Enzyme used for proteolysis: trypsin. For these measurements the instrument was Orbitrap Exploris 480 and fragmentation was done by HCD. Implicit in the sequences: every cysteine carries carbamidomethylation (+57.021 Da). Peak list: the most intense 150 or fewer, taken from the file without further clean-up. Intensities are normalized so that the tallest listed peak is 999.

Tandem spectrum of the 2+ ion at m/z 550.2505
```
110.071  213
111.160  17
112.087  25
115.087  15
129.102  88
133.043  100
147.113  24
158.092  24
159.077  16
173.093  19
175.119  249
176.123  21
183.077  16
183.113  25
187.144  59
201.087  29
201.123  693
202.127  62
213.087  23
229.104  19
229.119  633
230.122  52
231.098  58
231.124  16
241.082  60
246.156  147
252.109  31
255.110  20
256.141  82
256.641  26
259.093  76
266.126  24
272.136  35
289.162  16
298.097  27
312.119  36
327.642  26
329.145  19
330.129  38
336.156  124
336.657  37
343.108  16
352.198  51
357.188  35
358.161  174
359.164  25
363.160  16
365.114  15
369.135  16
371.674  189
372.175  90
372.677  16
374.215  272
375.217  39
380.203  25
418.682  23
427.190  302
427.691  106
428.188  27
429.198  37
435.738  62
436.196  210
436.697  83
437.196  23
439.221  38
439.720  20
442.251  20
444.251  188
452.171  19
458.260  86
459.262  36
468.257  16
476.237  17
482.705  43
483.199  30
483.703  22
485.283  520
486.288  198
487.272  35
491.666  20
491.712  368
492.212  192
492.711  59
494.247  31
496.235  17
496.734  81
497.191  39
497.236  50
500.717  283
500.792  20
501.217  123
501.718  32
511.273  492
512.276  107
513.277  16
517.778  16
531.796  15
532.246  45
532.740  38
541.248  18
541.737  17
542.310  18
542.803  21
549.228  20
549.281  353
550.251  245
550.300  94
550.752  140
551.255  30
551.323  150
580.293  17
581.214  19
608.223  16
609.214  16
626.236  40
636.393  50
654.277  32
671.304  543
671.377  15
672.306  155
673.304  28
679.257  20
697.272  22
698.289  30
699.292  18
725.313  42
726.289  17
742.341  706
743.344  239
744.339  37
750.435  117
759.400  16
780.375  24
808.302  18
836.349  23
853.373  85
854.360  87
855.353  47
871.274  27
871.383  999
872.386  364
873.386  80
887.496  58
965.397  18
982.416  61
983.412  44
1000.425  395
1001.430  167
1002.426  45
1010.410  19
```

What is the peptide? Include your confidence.
VEEACHQAR
Match confidence: 99%

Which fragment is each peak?
110.071 -> imm H; 112.087 -> imm R-NH3; 133.043 -> imm C(cam); 158.092 -> y1-NH3; 173.093 -> EA-CO internal; 175.119 -> y1; 176.123 -> y1+i; 183.077 -> EA-H2O internal; 201.087 -> EA internal; 201.123 -> a2; 202.127 -> a2+i; 229.119 -> b2; 230.122 -> b2+i; 231.098 -> EE-CO internal; 231.124 -> b2+2i; 241.082 -> EE-H2O internal; 246.156 -> y2; 256.141 -> y4^2; 256.641 -> y4^2+i; 259.093 -> EE internal; 266.126 -> HQ internal; 298.097 -> CH internal; 312.119 -> EEA-H2O internal; 327.642 -> y5-NH3^2; 330.129 -> EEA internal; 336.156 -> y5^2; 336.657 -> y5^2+i; 357.188 -> y3-NH3; 358.161 -> b3; 359.164 -> b3+i; 363.160 -> y6-NH3^2; 369.135 -> ACH internal; 371.674 -> y6^2; 372.175 -> y6^2+i; 372.677 -> y6^2+2i; 374.215 -> y3; 375.217 -> y3+i; 427.190 -> y7-H2O^2; 427.691 -> y7-H2O^2+i; 429.198 -> b4; 436.196 -> y7^2; 436.697 -> y7^2+i; 437.196 -> y7^2+2i; 491.712 -> y8-H2O^2; 492.212 -> y8-H2O^2+i; 492.711 -> y8-H2O^2+2i; 494.247 -> y4-NH3; 497.191 -> ACHQ internal; 500.717 -> y8^2; 501.217 -> y8^2+i; 501.718 -> y8^2+2i; 511.273 -> y4; 512.276 -> y4+i; 513.277 -> y4+2i; 541.248 -> parent-H2O^2; 541.737 -> parent-NH3^2; 550.251 -> parent^2; 550.752 -> parent^2+i; 551.255 -> parent^2+2i; 654.277 -> y5-NH3; 671.304 -> y5; 672.306 -> y5+i; 673.304 -> y5+2i; 698.289 -> a6; 699.292 -> a6+i; 725.313 -> y6-NH3; 726.289 -> b6; 742.341 -> y6; 743.344 -> y6+i; 853.373 -> y7-H2O; 871.383 -> y7; 872.386 -> y7+i; 873.386 -> y7+2i; 982.416 -> y8-H2O; 983.412 -> y8-H2O+i; 1000.425 -> y8; 1001.430 -> y8+i; 1002.426 -> y8+2i